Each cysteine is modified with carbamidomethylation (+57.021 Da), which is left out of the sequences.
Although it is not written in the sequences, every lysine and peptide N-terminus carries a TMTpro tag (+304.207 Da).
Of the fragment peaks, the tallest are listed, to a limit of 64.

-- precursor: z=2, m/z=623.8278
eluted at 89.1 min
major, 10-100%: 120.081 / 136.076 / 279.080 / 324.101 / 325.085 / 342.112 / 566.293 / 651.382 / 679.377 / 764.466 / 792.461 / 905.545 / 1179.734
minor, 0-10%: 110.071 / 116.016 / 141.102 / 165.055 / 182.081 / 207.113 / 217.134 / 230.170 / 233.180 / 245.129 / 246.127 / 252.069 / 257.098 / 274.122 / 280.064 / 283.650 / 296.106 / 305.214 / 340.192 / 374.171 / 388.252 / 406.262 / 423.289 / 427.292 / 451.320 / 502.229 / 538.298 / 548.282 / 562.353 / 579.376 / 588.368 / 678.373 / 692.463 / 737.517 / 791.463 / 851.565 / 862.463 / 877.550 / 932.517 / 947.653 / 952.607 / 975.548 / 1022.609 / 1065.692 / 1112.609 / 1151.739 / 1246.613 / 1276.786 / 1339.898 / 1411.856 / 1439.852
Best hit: TCLLICY (high, 99%)
Chemical formula: C49[13C]7H92N10[15N]2O15S2 | Monoisotopic mass: 1245.6422 Da | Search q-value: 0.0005 | Source protein: Rho-related GTP-binding protein RhoG (Rhog, Q32PX6) | Location: 17-23 | Species: Rattus norvegicus | Specificity: one end was not made by the enzyme
Fragment matches:
y1	182.08
y2	342.11
b1	406.26
b2	566.29
b3	679.38
b4	792.46
b5	905.55
y2-H2O	324.10
b2-H2O	548.28
a2	538.30
a3	651.38
a4	764.47
a5	877.55
int(CL-CO)	246.13
int(CL)	274.12
imm. Y	136.08
intact tag	305.21

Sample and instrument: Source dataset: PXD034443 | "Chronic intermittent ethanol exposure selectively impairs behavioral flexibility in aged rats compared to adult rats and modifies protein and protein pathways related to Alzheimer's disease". The sample analysed here came from Rattus norvegicus. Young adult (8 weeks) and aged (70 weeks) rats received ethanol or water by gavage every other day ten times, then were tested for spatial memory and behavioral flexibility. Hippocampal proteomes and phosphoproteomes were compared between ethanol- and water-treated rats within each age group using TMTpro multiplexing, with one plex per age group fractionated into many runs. Peptides were generated by digestion with trypsin. Spectra from Q Exactive HF.